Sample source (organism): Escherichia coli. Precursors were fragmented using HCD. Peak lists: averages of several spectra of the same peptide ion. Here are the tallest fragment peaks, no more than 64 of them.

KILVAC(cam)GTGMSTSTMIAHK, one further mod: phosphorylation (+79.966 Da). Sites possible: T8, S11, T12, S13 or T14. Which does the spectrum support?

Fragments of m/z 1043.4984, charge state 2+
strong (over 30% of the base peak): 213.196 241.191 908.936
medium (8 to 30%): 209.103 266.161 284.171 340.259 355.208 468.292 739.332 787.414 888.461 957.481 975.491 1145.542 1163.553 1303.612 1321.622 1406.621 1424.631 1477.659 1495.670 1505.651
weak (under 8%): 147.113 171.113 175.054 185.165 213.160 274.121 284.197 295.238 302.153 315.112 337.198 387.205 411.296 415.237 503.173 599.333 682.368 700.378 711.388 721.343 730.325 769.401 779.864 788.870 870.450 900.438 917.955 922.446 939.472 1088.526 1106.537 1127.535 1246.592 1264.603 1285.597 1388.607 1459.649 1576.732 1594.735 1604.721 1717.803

Placement on T8 fits y9 at 975.491, y10 at 1106.537 and y11 at 1163.553; placement on S11 does not. The ions y8 at 888.461, y9 at 975.491 and y11 at 1163.553 fit T8 and not T12. Evidence: y8 at 888.461, y9 at 975.491 and y11 at 1163.553. Fits T8. Does not fit S13. The site is T8, that is, KILVAC(cam)GT(ph)GMSTSTMIAHK.

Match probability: 95%
Matched peaks:
147.113	y1
266.161	y2-H2O
284.171	y2
284.197	internal-LVA
337.198	y3-H2O
355.208	y3
468.292	y4
599.333	y5
682.368	y6-H2O
700.378	y6
769.401	y7-H2O
787.414	y7
870.450	y8-H2O
888.461	y8
957.481	y9-H2O
975.491	y9
1088.526	y10-H2O
1106.537	y10
1145.542	y11-H2O
1163.553	y11
1246.592	y12-H3PO4
1303.612	y13-H3PO4